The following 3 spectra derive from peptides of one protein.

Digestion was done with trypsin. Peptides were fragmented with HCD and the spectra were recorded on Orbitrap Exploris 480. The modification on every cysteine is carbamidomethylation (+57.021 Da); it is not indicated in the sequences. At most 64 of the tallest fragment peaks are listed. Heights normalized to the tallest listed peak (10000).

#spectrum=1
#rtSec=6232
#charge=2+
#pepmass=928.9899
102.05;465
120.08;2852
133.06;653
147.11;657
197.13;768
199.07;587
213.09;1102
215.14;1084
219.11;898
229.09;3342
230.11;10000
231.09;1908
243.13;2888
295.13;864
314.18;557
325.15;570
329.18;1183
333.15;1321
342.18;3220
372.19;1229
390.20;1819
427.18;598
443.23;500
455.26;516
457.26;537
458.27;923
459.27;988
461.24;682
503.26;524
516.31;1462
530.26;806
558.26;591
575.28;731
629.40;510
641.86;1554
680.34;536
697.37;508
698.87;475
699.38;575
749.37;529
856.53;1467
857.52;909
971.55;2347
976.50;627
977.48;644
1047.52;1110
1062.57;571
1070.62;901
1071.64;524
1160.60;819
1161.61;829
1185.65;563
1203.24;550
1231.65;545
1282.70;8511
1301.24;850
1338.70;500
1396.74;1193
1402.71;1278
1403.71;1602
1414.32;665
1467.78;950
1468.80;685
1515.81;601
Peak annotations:
147.11  y1
503.26  y5
749.37  y7
976.50  y9
1047.52  y10
1160.60  y11
1231.65  y12
1402.71  y14
1515.81  y15
229.09  b2
342.18  b3
455.26  b4
697.37  b7
1338.70  y14-CH4SO
325.15  b3-NH3
680.34  b7-NH3
314.18  a3
1161.61  y11 M+1
1403.71  y14 M+1
Shortlist: {"NNLLGNALANIVM(ox)ANGNK": 0.99}
Likely interfering peptide: ELFANPDVDGGLIGGAALK (2+), giving b2 243.13, b3 390.20, b4 461.24, y6 516.31, b5 575.28, y7 629.40, y10 856.53, y11 971.55, y12 1070.62, y13 1185.65, y14 1282.70, y15 1396.74, y16 1467.78

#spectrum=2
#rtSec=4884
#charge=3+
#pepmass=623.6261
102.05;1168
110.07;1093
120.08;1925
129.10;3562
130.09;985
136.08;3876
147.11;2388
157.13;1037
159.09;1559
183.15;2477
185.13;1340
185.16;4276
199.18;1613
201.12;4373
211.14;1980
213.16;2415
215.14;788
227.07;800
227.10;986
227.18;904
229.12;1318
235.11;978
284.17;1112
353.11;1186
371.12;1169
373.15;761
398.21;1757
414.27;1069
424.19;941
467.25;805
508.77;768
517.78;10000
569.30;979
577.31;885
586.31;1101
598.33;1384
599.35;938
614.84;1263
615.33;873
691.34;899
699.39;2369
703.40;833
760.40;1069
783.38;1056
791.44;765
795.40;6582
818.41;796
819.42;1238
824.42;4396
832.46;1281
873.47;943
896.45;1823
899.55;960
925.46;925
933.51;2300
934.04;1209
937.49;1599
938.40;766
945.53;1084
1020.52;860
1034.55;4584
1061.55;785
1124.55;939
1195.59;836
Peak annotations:
147.11  y1
284.17  y2
569.30  y5
795.40  y7
398.21  y7++
896.45  y8
1124.55  y10
1195.59  y11
691.34  y12++
129.10  y1-H2O
130.09  y1-NH3
227.07  b2-H2O
371.12  b4-H2O
102.05  a1
110.07  immonium H
159.09  immonium W
Shortlist: {"EDGSVWADLTPEGLDHK": 0.99}

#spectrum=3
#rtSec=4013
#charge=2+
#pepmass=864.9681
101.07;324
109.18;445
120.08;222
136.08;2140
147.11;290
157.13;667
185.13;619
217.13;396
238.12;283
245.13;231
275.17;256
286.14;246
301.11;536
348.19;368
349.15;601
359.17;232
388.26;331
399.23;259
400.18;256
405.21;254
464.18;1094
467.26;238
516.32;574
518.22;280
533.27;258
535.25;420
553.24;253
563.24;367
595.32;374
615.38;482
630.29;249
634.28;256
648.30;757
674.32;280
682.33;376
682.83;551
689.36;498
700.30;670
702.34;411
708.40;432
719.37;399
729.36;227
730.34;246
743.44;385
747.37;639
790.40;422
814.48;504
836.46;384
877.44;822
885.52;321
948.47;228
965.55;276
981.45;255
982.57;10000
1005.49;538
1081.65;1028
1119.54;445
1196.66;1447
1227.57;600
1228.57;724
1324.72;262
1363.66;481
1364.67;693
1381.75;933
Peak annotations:
147.11  y1
275.17  y2
388.26  y3
516.32  y4
615.38  y5
743.44  y6
814.48  y7
885.52  y8
982.57  y9
1081.65  y10
1196.66  y11
1324.72  y12
1381.75  y13
185.13  b2
348.19  b3
405.21  b4
533.27  b5
648.30  b6
747.37  b7
630.29  b6-H2O
729.36  b7-H2O
730.34  b7-NH3
157.13  a2
719.37  a7
301.11  int GQD
349.15  int YGQ
400.18  int GQDV
464.18  int YGQD
467.26  int PAAQV
595.32  int PAAQVQ
101.07  immonium Q
136.08  immonium Y
Shortlist: {"ALYGQDVPAAQVQLQK": 0.99}
Likely interfering peptide: AETHNFPTTVEPFNGASTGTGGEIR (3+), giving b5 553.24, y7 689.36, b6 700.30, y8 790.40, y9 877.44, y10 948.47, y11 1005.49, y12 1119.54, b11 1227.57, y14 1363.66

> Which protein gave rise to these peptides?
Arginine--tRNA ligase (argS, A0A6N2UXY6, Bacteroides intestinalis).

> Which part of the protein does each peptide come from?
ALYGQDVPAAQVQLQK (17-32), NNLLGNALANIVMANGNK (138-155), EDGSVWADLTPEGLDHK (312-328).

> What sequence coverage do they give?
In residues: 51 of 605, or 8%.